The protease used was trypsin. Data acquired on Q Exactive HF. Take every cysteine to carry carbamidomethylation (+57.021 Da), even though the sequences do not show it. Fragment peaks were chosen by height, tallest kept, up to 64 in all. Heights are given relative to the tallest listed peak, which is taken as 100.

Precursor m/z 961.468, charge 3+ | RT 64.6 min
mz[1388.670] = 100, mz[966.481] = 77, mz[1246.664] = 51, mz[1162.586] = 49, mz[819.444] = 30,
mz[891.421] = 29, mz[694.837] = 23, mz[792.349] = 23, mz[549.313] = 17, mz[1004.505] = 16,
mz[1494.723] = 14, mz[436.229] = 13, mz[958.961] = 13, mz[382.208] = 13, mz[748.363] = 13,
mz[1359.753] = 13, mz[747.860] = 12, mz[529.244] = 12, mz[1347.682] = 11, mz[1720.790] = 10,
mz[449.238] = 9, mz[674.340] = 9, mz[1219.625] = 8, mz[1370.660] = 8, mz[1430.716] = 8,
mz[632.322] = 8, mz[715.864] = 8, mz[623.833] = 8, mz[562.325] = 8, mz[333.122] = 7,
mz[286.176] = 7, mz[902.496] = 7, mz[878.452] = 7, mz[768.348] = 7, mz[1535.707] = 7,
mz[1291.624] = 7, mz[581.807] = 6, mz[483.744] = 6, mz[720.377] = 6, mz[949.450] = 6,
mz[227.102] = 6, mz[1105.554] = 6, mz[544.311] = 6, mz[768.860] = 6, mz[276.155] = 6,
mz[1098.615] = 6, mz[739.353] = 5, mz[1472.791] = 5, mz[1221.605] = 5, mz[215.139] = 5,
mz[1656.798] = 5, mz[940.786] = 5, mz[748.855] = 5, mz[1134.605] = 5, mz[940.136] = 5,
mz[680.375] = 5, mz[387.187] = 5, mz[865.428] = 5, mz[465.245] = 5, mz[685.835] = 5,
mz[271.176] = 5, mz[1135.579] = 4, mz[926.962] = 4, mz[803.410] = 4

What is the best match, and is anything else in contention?
ANLHIGNVM(ox)PVGQM(ox)PEGTIVCNLEEK
Conf.: almost certain, 99%

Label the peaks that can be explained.
- 276.16: y2
- 632.32: y5
- 792.35: y6
- 891.42: y7
- 1004.51: y8
- 1105.55: y9
- 1291.62: y11
- 1388.67: y12
- 694.84: y12^2+
- 1535.71: y13
- 768.35: y13^2+
- 958.96: y17^2+
- 436.23: b4
- 549.31: b5
- 720.38: b7
- 819.44: b8
- 966.48: b9
- 483.74: b9^2+
- 581.81: b11^2+
- 1219.63: b12
- 1347.68: b13
- 674.34: b13^2+
- 1494.72: b14
- 747.86: b14^2+
- 387.19: y3-H2O
- 1370.66: y12-H2O
- 685.84: y12-H2O^2+
- 926.96: y17-CH4SO^2+
- 949.45: b9-NH3
- 1430.72: b14-CH4SO
- 739.35: b14-NH3^2+
- 271.18: a3
- 940.14: precursor-CH4SO^3+
- 215.14: int. TI
- 227.10: int. PE
- 333.12: int. GQM(ox)
- 382.21: int. PVGQ
- 529.24: int. PVGQM(ox)
- 748.36: b14^2+ 13C

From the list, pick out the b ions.
b4, b5, b7, b8, b9, b11, b12, b13 and b14.